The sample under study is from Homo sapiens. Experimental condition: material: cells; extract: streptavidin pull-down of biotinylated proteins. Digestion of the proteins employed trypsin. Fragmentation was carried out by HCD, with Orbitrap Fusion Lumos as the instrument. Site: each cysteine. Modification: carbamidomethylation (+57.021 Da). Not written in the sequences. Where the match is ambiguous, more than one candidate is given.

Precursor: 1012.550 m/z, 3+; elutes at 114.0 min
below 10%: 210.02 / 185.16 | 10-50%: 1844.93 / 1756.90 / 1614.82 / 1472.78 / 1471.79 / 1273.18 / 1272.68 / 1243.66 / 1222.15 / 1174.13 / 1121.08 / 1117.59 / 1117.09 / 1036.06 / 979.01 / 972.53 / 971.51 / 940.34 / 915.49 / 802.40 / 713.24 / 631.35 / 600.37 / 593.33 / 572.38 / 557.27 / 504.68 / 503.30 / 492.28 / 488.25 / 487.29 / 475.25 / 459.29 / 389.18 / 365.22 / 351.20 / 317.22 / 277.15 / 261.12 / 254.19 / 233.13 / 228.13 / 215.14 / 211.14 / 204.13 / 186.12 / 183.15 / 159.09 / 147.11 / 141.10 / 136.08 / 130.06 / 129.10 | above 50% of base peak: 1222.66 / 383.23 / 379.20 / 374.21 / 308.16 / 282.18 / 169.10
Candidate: [Gln->pyro-Glu]-QVPALTPLYLLSAAEEIRDPLMQWLGK
Confidence: high
Alternatives: none
Mods: cyclisation to pyroglutamate on the N-terminus
Cleavages seen: 15 of 26
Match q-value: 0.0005
Protein match: Biotin--protein ligase (HLCS, P50747)
Location: 379-405
Species: Homo sapiens
Observed mass: 3034.628 Da
Marked peaks: b4 379.20, y21(2+) 13C 1222.66, b3 308.16, int PALT 383.23, int PAL 282.18, int PLY 374.21, y22(2+) 13C 1273.18, imm. W 159.09, y8 972.53, y21(2+) 1222.15, b6 593.33, y19(2+) 13C 1117.59, int PLYL 487.29, y2 204.13, y3 317.22, imm. Y 136.08, y4 503.30, y22(2+) 1272.68, b5 492.28, y15 1756.90, int PLYLL 600.37, y2-18 186.12, y19(2+) 1117.09, y13 1614.82, y10 1243.66, a4 351.20, y5 631.35, y17(2+) 979.01, b5-17 475.25, y1-18 129.10, y1 147.11